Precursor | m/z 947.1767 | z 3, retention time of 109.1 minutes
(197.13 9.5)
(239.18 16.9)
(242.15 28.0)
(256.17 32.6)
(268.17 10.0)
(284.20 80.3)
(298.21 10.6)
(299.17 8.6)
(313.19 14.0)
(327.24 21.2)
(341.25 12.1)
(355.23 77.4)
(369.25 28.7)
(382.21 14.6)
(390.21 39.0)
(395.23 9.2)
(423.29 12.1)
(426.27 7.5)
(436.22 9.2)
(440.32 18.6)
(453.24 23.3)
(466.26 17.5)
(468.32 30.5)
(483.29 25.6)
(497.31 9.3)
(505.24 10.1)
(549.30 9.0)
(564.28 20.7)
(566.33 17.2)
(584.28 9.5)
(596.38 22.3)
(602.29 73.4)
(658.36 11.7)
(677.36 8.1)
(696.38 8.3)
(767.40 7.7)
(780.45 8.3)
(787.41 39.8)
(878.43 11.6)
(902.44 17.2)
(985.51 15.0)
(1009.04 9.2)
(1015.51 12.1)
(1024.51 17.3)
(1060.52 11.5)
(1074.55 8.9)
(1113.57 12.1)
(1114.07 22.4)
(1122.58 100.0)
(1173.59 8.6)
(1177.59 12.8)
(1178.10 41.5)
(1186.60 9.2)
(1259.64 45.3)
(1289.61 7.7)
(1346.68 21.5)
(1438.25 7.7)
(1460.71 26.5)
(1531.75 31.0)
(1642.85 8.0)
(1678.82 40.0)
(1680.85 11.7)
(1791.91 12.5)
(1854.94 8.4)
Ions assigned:
mz,ion
1122.58,y21^2
284.20,b3
355.23,b4
602.29,y5
1259.64,y11
1178.10,y22-NH3^2
1678.82,y15
787.41,y7
390.21,y3
256.17,int ALA
1531.75,y14
468.32,b5
369.25,int ALAL
242.15,int LQ
1460.71,y13
453.24,int PVANA
1114.07,y21-NH3^2
596.38,b6
1346.68,y12
327.24,a4
440.32,a5
1024.51,y19^2
566.33,int PVANAL
902.44,y8
382.21,int PVAN
313.19,int ALQ
1177.59,y22-H2O^2
1791.91,y16
1113.57,y21-H2O^2
658.36,int PFLDGK
298.21,int LAL
505.24,y4
268.17,int PVA
197.13,int PV
1186.60,y22^2
299.17,int NAL
426.27,int LALQ
Best hit: VALALQPVANALFANSPFLDGKPN[Deamidated]GWK
Chance of being right: 0.99
Other candidates: -
Modifications: deamidation on N24 | Calculated mass: 2838.5069 Da | Explained intensity: 77% | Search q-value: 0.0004 | From protein: Glutamate--cysteine ligase (Pden_2845, A1B5Y5) | Protein's organism: Paracoccus denitrificans

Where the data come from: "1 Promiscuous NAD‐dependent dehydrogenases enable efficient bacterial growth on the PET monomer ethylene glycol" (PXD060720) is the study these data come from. Biological source: Paracoccus denitrificans SD1. Conditions of this sample: material: cells. The digest was prepared with trypsin. How were the spectra acquired? On Orbitrap Exploris 480, using HCD.